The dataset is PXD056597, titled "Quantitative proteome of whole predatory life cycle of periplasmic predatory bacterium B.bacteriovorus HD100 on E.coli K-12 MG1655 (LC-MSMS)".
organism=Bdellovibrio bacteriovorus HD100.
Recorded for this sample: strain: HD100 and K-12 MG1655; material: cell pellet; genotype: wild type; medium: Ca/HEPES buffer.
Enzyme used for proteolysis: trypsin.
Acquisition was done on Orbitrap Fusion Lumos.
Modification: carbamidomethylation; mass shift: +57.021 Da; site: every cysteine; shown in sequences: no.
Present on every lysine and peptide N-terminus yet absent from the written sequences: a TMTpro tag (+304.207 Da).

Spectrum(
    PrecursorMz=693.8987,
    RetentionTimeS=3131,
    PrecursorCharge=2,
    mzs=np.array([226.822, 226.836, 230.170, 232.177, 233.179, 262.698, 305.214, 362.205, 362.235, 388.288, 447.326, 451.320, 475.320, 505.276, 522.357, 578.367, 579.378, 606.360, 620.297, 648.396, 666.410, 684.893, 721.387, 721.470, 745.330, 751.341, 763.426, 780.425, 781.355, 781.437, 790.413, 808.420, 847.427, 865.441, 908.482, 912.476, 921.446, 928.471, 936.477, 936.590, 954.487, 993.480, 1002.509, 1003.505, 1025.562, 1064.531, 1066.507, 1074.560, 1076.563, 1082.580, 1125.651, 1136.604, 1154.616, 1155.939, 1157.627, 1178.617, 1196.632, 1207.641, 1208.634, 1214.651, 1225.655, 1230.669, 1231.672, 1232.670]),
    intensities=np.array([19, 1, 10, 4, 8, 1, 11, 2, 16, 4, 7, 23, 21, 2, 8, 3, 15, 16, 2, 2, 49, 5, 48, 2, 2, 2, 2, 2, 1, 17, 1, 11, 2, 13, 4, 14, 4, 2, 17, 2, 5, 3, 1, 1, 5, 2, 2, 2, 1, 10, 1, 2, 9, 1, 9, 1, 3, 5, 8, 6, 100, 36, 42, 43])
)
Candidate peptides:
- GLMDSGAK (prob. 99%)
Elemental formula: C47[13C]14H105N11[15N]4O18S; Matched intensity: 46%
Fragment matches:
intact tag 305.21
b_1 362.24
a_2 447.33
y_1 451.32
b_2 475.32
y_2 522.36
a_3 578.37
y_3 579.38
b_3 606.36
y_4-H2O 648.40
y_4 666.41
parent-H2O++ 684.89
b_4 721.39
y_5-H2O 763.43
a_5 780.43
y_5 781.44
b_5-H2O 790.41
b_5 808.42
b_6-H2O 847.43
b_6 865.44
a_7 908.48
y_6 912.48
b_7 936.48
y_7 1025.56